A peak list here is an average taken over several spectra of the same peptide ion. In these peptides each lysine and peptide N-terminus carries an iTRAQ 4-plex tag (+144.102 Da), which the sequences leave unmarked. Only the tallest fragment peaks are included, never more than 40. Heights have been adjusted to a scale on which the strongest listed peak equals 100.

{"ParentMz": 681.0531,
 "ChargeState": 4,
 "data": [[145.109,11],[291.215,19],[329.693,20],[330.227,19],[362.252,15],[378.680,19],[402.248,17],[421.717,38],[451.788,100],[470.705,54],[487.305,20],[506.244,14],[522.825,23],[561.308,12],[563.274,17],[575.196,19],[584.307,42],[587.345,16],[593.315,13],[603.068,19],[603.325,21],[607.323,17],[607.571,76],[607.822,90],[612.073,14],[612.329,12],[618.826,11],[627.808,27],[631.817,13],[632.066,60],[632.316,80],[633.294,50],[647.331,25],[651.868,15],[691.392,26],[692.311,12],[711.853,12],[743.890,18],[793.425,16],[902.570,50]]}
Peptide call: S(+79.97)KGDS(+79.97)DVS(+79.97)DEEAAPQNKK (firm)
Mods: phosphorylation on S1, phosphorylation on S5 and phosphorylation on S8
Formula: C92[13C]12H176N27[15N]4O47P3
Backbone bonds with an ion: 8 of 17
Fragment assignments:
m/z 145.109: cleaved tag
m/z 291.215: y1
m/z 329.693: b4-98(2+)
m/z 378.680: b4(2+)
m/z 451.788: y5(2+)
m/z 470.705: b6-98(2+)
m/z 487.305: y6(2+)
m/z 522.825: y7(2+)
m/z 584.307: b2
m/z 587.345: y8(2+)
m/z 651.868: y9(2+)
m/z 743.890: y11-98(2+)
m/z 793.425: y12-98(2+)
m/z 902.570: y5

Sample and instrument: Material from Mus musculus was analysed. The fragmentation method was HCD.